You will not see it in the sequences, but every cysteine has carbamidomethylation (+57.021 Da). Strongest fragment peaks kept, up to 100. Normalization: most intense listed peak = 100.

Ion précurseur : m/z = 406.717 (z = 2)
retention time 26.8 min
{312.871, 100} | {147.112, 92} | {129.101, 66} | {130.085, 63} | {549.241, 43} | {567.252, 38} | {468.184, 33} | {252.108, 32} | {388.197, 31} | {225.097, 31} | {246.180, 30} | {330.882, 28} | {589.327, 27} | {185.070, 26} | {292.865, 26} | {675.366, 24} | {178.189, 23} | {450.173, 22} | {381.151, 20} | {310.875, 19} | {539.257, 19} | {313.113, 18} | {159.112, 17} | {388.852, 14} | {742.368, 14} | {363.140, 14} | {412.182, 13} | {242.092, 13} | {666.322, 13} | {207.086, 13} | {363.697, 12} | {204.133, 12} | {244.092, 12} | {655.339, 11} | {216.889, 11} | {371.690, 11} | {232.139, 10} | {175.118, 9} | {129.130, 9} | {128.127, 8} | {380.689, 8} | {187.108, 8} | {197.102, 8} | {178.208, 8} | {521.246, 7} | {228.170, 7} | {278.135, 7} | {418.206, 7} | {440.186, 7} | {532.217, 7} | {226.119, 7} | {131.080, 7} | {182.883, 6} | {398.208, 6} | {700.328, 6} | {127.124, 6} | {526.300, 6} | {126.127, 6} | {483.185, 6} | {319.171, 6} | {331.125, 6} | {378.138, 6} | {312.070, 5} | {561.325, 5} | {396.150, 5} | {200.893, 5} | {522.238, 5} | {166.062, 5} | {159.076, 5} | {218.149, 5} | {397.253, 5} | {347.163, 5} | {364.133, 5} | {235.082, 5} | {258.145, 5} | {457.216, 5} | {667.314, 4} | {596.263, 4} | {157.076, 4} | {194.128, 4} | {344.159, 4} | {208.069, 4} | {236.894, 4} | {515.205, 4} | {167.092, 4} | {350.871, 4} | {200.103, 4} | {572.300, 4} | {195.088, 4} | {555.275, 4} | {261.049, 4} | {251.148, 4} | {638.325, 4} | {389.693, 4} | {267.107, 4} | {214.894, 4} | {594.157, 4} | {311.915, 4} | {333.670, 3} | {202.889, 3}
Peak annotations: y1-H2O (129.10); y1-NH3 (130.09); y1 (147.11); y2-H2O (228.17); b2-NH3 (235.08); y2 (246.18); b2 (252.11); internal NES-H2O (313.11); internal NES (331.13); b3-H2O (363.14); b3 (381.15); prec-NH3++ (398.21); a4 (440.19); b4-H2O (450.17); b4 (468.18); a5 (539.26); b5-H2O (549.24); y5 (561.33); b5 (567.25); a6 (638.33); b6 (666.32); y6 (675.37)
Plausible peptides:
1. HNESVVK - 0.99
PTMs: none
Molecular formula: C34H57N11O12
Explained intensity: 42%
Bond coverage: 6 of 6
Protein's organism: Homo sapiens
Residues whose order the peaks leave open: none

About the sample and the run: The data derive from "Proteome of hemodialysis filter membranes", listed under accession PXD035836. Organism: Homo sapiens. Sample conditions: material: hemodialysis membrane eluate; clinical group: end stage renal disease; treatment: hemodialysis; extract: chaotropic buffer elution; method: Orbitrap Fusion Lumos. The peptides result from digestion with trypsin. Fragmentation was done with HCD.